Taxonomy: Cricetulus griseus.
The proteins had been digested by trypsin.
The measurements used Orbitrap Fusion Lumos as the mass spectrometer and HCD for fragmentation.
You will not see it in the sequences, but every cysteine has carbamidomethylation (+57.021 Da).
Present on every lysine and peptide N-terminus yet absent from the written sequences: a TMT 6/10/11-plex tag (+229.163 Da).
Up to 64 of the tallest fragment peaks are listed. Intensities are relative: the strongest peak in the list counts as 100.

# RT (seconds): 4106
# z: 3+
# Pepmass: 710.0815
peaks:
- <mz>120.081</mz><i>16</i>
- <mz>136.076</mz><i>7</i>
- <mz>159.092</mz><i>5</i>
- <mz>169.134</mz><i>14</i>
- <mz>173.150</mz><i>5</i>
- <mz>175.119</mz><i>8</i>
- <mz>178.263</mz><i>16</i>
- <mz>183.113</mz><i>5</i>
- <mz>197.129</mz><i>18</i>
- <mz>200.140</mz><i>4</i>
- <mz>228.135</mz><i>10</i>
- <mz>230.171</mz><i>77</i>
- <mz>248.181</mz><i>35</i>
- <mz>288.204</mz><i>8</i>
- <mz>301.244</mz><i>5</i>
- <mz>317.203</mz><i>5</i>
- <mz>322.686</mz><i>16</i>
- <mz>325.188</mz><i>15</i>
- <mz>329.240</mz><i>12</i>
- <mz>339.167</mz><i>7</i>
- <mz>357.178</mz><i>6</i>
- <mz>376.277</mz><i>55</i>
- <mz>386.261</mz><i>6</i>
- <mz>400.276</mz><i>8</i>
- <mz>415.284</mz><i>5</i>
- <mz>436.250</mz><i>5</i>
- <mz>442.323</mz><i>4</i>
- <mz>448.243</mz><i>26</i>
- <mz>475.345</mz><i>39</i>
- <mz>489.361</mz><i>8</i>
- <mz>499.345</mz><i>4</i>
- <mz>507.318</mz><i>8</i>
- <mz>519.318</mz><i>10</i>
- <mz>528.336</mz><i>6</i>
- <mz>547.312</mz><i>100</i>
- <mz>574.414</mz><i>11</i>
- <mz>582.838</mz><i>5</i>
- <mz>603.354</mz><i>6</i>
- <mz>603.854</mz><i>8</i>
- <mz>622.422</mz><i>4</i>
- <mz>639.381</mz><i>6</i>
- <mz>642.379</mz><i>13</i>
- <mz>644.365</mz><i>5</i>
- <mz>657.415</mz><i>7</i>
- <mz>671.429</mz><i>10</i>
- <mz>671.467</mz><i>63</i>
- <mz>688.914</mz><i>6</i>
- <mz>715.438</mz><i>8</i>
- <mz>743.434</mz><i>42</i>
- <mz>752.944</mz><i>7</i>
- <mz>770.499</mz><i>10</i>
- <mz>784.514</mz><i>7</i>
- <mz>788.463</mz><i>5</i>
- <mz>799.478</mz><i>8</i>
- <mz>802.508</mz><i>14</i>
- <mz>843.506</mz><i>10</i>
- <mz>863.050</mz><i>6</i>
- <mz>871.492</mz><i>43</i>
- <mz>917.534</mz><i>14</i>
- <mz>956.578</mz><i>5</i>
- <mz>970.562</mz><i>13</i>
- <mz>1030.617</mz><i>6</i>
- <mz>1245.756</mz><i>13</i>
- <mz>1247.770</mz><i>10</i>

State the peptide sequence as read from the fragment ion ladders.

For the precursor at m/z 710.0815 in charge state 3+, the neutral mass is 2127.223 Da.

y-ion series, C-terminus onward, starting at 19.018 (water plus a proton):
y1 376.277: +357.259 = K(+229.16)
y2 475.345: +99.068 = V
y3 574.414: +99.069 = V
y4 671.467: +97.053 = P
y5 802.508: +131.041 = M
y6 917.534: +115.026 = D
y7 1030.617: +113.083 = L/I
Last y -> MH+ (whole peptide): 1097.61 = unidentified residues

Reading from the N-terminal end, the b series starts at a proton (1.007):
b1 317.203: +316.196 = S with the terminal +229.16
b2 448.243: +131.040 = M
b3 547.312: +99.069 = V
b4 644.365: +97.053 = P
b5 743.434: +99.069 = V
b6 871.492: +128.058 = Q
b7 970.562: +99.070 = V

Across the two ladders, b 970.562 to the complement of y 1030.617: 128.06 = Q

Matched to SMVPVQVQLDMPVVK, 2127.220 Da calc. The ladders do not distinguish L from I.

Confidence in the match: 0.99
Fragment matches: 547.312 is b3 | 230.171 is intact tag | 671.467 is y4 | 376.277 is y1 | 871.492 is b6 | 743.434 is b5 | 475.345 is y2 | 448.243 is b2 | 197.129 is VP internal | 325.188 is PVQ internal | 802.508 is y5 | 169.134 is VP-CO internal | 917.534 is y6 | 970.562 is b7 | 574.414 is y3 | 228.135 is VQ internal | 519.318 is a3 | 715.438 is a5 | 357.178 is QLD internal | 1030.617 is y7 | 644.365 is b4 | 317.203 is b1 | 200.140 is VQ-CO internal